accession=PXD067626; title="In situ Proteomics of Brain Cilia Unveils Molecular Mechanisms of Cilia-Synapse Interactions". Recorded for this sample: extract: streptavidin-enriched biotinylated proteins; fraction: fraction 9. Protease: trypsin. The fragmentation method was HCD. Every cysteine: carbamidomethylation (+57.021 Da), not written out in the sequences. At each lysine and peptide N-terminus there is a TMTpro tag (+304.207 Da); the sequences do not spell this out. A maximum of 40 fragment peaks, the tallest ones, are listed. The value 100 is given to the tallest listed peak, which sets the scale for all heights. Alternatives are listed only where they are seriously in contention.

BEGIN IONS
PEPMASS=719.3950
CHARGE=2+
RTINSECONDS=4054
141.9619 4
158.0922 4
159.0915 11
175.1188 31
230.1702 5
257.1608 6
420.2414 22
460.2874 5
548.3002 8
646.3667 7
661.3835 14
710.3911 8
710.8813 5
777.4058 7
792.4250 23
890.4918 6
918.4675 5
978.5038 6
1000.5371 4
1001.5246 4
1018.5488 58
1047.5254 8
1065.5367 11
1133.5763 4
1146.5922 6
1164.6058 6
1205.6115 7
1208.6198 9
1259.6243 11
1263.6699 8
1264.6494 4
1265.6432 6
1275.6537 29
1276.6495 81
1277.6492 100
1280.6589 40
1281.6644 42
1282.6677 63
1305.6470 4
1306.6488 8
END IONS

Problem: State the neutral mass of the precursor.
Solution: The value is 1436.775 Da, the product of (m/z − 1.00728) and 2.

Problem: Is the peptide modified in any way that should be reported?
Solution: Nope.

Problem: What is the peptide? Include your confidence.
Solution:
  DQLMWSVVR (0.99)

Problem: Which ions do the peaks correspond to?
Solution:
y1-NH3 158.0922
imm. W 159.0915
y1 175.1188
y2-NH3 257.1608
b1 420.2414
y4 460.2874
b2 548.3002
y5 646.3667
b3 661.3835
parent-H2O++ 710.3911
parent-NH3++ 710.8813
y6 777.4058
b4 792.4250
y7 890.4918
b5 978.5038
y8-H2O 1000.5371
y8-NH3 1001.5246
y8 1018.5488
b6-H2O 1047.5254
b6 1065.5367
b7-H2O 1146.5922
b7 1164.6058
b8 1263.6699

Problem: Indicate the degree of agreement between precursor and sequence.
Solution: The error is -1.1 ppm, given a calculated m/z of 719.3958.

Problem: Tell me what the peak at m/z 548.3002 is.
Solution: Identity of m/z 548.3002: b2 - the first 2 residues (DQ), charge 1+.

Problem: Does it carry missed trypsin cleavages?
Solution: Count: 0.